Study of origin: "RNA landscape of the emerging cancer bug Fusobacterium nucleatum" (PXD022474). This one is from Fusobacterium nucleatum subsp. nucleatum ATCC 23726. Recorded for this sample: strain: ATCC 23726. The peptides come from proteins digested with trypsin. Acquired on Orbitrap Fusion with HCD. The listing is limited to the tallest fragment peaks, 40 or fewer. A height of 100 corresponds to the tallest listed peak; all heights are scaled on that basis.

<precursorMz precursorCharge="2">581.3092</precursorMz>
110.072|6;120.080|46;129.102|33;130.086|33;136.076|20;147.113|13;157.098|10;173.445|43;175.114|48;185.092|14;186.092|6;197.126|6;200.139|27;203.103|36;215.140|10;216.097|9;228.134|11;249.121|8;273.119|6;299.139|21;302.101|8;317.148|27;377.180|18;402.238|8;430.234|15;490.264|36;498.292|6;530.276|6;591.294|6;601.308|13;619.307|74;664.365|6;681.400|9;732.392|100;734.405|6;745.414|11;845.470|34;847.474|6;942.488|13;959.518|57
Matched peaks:
- 377.180: y(3)
- 490.264: y(4)
- 619.307: y(5)
- 732.392: y(6)
- 845.470: y(7)
- 959.518: y(8)
- 203.103: b(2)
- 317.148: b(3)
- 430.234: b(4)
- 273.119: y(2)-NH3
- 942.488: y(8)-NH3
- 185.092: b(2)-H2O
- 299.139: b(3)-H2O
- 402.238: a(4)
- 200.139: internal NL-CO
- 216.097: internal TN
- 228.134: internal NL
Putative IDs:
#1 TTNLLEISDR - 99%
Chemical formula: C48H84N14O19
Calculated mass: 1160.6037 Da
Precursor error: +0.1 ppm
Matched intensity: 58%
Protein: GTPase Der (der, D5RC56)
Measured neutral mass: 1160.604 Da
Residues whose order the peaks leave open: S8-R10